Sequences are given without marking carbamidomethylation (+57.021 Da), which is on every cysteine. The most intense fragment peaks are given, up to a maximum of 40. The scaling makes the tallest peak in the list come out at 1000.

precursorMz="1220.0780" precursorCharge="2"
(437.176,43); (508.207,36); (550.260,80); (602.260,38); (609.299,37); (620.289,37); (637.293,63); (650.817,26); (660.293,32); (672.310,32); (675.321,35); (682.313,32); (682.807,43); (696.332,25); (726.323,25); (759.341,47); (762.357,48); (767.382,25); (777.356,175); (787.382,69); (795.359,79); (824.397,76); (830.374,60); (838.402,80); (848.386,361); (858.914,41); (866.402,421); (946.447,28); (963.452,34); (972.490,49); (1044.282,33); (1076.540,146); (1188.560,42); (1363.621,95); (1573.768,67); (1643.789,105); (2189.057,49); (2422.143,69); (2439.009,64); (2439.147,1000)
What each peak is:
ion	m/z
b(3)	437.176
b(4)	550.260
internal-PLPM(ox)M(ox)	602.260
a(5)	609.299
b(5)	637.293
y(5)	675.321
y(11)^2+	682.313
y(6)	762.357
b(7)-H2O	777.356
y(13)^2+	787.382
b(7)	795.359
a(8)	838.402
b(8)-H2O	848.386
b(8)	866.402
b(9)	963.452
y(8)	972.490
b(10)	1076.540
y(11)	1363.621
y(13)	1573.768
y(19)	2189.057
prec	2439.147
Proposed sequence: SYWLSSAAPLPM(ox)M(ox)PLSEEEIR
Certainty: 99%
Not ruled out: none found
Mods: oxidation on M12 and oxidation on M13; Elemental formula: C108H167N25O35S2; Precursor mass error: -3.4 ppm; Bonds covered: 11 of 20; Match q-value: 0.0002; Source protein: Collagen alpha-4(IV) chain (Col4a4, Q9QZR9); Residues: 1532-1552; Species: Mus musculus; Neutral mass: 2438.141 Da; Order not shown by the fragments: S1-Y2, S6-A7, P11-M13, P14-L15, E17-R21

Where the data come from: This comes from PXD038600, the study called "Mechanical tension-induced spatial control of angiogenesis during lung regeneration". Sampled organism(s): Mus musculus. Proteolysis was carried out with trypsin. For these measurements the instrument was Q Exactive HF.